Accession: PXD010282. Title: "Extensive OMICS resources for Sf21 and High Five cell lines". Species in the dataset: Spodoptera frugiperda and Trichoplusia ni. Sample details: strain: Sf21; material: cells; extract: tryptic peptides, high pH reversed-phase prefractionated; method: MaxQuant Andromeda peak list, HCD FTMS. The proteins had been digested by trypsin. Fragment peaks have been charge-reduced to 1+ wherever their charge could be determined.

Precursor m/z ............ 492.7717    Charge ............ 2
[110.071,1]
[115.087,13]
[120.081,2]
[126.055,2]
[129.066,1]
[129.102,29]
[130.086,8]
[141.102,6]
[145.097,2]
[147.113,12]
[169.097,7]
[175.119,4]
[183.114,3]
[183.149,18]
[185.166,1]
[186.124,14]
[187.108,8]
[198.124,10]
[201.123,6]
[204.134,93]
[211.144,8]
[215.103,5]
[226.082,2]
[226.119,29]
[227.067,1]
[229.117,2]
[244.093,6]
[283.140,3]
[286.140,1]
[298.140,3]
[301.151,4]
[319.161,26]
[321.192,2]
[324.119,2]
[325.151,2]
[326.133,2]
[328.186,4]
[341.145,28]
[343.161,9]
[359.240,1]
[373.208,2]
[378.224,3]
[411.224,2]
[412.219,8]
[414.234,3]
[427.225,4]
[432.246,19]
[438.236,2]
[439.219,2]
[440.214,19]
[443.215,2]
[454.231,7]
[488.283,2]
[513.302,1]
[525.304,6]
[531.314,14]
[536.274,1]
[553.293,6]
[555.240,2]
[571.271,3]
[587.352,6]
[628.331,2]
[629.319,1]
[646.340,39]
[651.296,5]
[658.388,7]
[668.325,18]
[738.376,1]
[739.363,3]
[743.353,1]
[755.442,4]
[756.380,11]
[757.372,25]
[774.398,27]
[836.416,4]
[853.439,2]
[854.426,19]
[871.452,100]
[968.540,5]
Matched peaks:
  147.113 y1
  204.134 y2
  319.161 y3
  432.246 y4
  531.314 y5
  646.340 y6
  774.398 y7
  871.452 y8
  211.144 b2
  454.231 b4
  553.293 b5
  129.102 y1-H2O
  130.086 y1-NH3
  186.124 y2-H2O
  187.108 y2-NH3
  301.151 y3-H2O
  414.234 y4-H2O
  513.302 y5-H2O
  628.331 y6-H2O
  629.319 y6-NH3
  757.372 y7-NH3
  853.439 y8-H2O
  854.426 y8-NH3
  427.225 y8-H2O(2+)
  321.192 b3-H2O
  536.274 b5-NH3
  183.149 a2
  525.304 a5
  198.124 int PQ-CO
  201.123 int LD-CO
  215.103 int DV
  226.119 int PQ
  229.117 int LD
  244.093 int QD
  286.140 int LDG
  328.186 int DVL
  341.145 int PQD
  343.161 int QDV
  440.214 int PQDV
  443.215 int DVLD
  668.325 int PQDVLD
Ranking:
- LPQDVLDGK | very high
Modifications: none
Elemental formula: C43H73N11O15
Explained intensity: 83%
Bond coverage: 8 of 8
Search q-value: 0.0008
Measured neutral mass: 983.529 Da